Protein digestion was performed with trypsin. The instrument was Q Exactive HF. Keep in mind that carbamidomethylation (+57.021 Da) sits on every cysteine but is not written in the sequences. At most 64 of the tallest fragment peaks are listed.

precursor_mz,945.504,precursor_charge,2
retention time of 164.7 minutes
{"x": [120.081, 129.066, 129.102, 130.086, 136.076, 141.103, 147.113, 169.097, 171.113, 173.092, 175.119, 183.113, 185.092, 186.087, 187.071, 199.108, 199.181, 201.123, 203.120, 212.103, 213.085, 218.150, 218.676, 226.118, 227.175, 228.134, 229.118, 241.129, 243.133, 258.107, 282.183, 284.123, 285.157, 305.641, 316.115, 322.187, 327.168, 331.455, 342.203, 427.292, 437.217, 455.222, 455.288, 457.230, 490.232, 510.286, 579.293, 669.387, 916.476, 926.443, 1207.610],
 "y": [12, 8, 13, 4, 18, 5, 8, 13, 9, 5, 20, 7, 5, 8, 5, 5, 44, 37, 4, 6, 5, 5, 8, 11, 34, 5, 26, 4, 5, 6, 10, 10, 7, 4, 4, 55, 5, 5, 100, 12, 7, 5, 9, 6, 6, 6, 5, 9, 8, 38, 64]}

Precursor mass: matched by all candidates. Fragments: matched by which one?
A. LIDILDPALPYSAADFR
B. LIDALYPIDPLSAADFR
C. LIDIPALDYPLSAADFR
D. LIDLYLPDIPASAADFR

A
Count the b and y ions that match: 9 for A, 6 for B, 7 for C and 7 for D.

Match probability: 0.99
Ions assigned:
* 342.203 = b3+
* 1207.610 = y11+
* 322.187 = y2+
* 199.181 = a2+
* 926.443 = y8+
* 201.123 = internal ID-CO
* 227.175 = b2+
* 229.118 = internal ID
* 175.119 = y1+
* 136.076 = immonium Y
* 169.097 = internal PA
* 427.292 = a4+
* 120.081 = immonium F
* 284.123 = internal DPA
* 282.183 = internal PAL
* 455.288 = b4+
* 437.217 = y3+
* 258.107 = internal AAD
* 457.230 = internal DILD
* 490.232 = internal PYSAA
* 579.293 = y5+
* 185.092 = internal DP-CO
* 213.085 = internal DP
* 141.103 = internal PA-CO
* 187.071 = internal AD